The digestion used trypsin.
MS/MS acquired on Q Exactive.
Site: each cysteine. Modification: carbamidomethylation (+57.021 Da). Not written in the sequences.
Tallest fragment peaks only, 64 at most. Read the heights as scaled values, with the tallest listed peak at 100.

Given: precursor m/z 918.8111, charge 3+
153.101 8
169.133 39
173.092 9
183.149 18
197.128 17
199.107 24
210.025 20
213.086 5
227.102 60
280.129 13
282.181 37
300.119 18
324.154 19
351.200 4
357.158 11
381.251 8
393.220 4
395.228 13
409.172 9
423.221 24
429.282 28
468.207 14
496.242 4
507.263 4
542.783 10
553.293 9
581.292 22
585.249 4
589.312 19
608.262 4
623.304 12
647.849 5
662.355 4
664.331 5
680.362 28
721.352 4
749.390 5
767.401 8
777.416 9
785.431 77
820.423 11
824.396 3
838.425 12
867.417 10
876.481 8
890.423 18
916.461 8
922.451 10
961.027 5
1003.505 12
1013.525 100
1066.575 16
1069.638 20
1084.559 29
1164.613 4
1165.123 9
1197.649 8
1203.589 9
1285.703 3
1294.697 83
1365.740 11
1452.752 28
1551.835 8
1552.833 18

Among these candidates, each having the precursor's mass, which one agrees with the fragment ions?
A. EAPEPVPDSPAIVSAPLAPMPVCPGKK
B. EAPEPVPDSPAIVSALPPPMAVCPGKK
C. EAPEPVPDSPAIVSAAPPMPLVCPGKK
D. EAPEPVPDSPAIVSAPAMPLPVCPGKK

A = EAPEPVPDSPAIVSAPLAPMPVCPGKK.

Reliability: high, 99%
What each peak is: 429.282 y4, 589.312 y5, 785.431 y7, 393.220 y7++, 916.461 y8, 1013.525 y9, 507.263 y9++, 1084.559 y10, 542.783 y10++, 1197.649 y11, 1294.697 y12, 647.849 y12++, 1365.740 y13, 1452.752 y14, 1551.835 y15, 1066.575 y21++, 1164.613 y23++, 623.304 b6, 1203.589 b12, 280.129 b3-H2O, 409.172 b4-H2O, 173.092 a2, 169.133 int(PV-CO), 197.128 int(PV), 199.107 int(PE-CO), 213.086 int(PD), 227.102 int(PE), 282.181 int(PAI), 300.119 int(PDS), 324.154 int(PEP), 357.158 int(PVC), 381.251 int(PAIV), 423.221 int(PEPV), 468.207 int(PDSPA), 496.242 int(PVPDS), 581.292 int(PDSPAI), 585.249 int(PMPVC), 1165.123 y23++ 13C